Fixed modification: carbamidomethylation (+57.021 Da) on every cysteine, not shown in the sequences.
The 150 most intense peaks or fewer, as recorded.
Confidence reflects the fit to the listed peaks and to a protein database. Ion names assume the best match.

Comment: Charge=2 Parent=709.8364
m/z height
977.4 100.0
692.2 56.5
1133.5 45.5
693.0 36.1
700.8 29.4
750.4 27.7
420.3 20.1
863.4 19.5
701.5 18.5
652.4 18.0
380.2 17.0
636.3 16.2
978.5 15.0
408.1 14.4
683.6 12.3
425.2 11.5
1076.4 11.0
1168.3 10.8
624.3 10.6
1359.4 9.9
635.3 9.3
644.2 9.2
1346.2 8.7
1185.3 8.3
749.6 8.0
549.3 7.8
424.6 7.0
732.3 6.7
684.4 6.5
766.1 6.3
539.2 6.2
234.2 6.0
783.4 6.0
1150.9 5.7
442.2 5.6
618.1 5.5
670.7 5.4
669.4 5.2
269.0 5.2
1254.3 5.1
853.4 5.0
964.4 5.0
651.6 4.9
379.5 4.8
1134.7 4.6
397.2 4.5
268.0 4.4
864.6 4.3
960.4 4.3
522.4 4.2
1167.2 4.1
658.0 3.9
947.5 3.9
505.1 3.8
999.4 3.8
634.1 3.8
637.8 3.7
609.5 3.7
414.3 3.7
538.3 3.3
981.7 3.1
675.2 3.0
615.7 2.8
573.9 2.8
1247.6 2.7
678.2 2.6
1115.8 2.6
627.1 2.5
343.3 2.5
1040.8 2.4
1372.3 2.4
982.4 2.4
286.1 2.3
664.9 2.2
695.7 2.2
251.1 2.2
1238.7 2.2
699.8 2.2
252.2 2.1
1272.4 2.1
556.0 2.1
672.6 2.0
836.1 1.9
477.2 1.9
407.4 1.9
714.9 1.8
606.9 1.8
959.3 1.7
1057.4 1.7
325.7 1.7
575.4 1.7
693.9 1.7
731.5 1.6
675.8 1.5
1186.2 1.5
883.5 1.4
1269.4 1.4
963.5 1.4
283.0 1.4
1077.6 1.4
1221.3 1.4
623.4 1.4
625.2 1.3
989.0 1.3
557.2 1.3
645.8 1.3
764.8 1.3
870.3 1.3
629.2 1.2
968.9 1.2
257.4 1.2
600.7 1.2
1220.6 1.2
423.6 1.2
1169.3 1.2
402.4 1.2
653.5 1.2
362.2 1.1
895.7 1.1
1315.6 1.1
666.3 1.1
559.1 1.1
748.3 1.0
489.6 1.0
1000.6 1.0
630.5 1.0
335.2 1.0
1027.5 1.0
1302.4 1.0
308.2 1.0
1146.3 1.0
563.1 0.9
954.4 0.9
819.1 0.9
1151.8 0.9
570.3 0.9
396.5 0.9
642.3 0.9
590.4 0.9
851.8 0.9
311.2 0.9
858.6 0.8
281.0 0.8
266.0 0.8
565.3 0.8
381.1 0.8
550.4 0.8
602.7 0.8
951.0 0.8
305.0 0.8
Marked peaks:
- 234.2: y2
- 420.3: y3
- 549.3: y4
- 636.3: y5
- 750.4: y6
- 863.4: y7
- 977.4: y8
- 1076.4: y9
- 1133.5: y10
- 1247.6: y11
- 624.3: y11^2
- 286.1: b3
- 343.3: b4
- 442.2: b5
- 669.4: b7
- 783.4: b8
- 999.4: b10
- 1185.3: b11
- 1272.4: b12
- 732.3: y6-H2O
- 960.4: y8-NH3
- 268.0: b3-H2O
- 269.0: b3-NH3
- 425.2: b5-NH3
- 538.3: b6-H2O
- 539.2: b6-NH3
- 853.4: b9-NH3
- 982.4: b10-NH3
- 1168.3: b11-NH3
- 414.3: a5
- 652.4: b7-NH3 or y12^2
- 700.8: p-H2O^2
- 550.4: y4+i
- 864.6: y7+i
- 978.5: y8+i
- 1000.6: b10+i
- 1134.7: y10+i
- 1169.3: b11-NH3+i
- 1186.2: b11+i
Hits:
- NGNGVNLNSEWSK - confident
Modifications: none
Molecular formula: C59H91N19O22
Mass error: -0.3 ppm
Bonds covered: 11 of 12
Protein: Uncharacterized protein (NPIL_72661, A0A8X6MMH5)
Neutral mass: 1417.658 Da
Order taken from the database: N1-G2

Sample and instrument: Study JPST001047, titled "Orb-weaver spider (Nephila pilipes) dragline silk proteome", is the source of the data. Sample from Nephila pilipes. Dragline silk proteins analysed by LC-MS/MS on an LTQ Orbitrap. Experimental condition: material: dragline silk. Protein cleavage by trypsin. Instrument: LTQ Orbitrap. Fragment tolerance: 0.5 m/z.